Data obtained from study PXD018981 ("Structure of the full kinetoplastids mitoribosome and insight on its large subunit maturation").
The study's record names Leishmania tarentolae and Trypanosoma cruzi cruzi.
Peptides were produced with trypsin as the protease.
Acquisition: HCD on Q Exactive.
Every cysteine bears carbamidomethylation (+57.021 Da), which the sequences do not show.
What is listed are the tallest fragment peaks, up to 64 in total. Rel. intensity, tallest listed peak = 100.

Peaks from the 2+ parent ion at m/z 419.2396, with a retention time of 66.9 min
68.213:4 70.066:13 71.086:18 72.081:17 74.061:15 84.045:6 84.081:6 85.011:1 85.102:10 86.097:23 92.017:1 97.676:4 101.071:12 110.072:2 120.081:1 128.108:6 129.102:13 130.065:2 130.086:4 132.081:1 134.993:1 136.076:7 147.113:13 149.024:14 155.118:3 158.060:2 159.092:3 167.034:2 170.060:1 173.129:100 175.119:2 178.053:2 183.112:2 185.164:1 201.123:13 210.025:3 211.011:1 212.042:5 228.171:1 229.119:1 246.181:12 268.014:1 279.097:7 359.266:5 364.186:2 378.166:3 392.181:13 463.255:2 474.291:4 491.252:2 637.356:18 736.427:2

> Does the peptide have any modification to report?
No, nothing to report.

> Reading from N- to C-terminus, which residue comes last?
Lysine, i.e. K.

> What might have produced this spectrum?
TVYDIVK 0.99

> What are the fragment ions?
173.13 [a2+] | 86.10 [immonium L/I] | 637.36 [y5+] | 72.08 [immonium V] | 74.06 [a1+] | 129.10 [y1-H2O+] | 392.18 [int. YDI] | 201.12 [b2+] | 147.11 [y1+] | 246.18 [y2+] | 136.08 [immonium Y] | 279.10 [int. YD] | 84.08 [immonium K-NH3] | 359.27 [y3+] | 130.09 [y1-NH3+] | 474.29 [y4+] | 378.17 [int. VYD] | 736.43 [y6+] | 491.25 [int. VYDI] | 364.19 [b3+] | 183.11 [b2-H2O+] | 228.17 [y2-H2O+] | 229.12 [int. DI]

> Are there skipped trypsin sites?
Zero missed sites.

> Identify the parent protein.
Uncharacterized protein (LtaPh_1708400, A0A640KF08, Leishmania tarentolae), residues 13 to 19.

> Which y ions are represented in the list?
y1, y2, y3, y4, y5 and y6.

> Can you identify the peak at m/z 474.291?
m/z 474.291 corresponds to y4+, i.e. the last 4 residues (DIVK), charge 1+.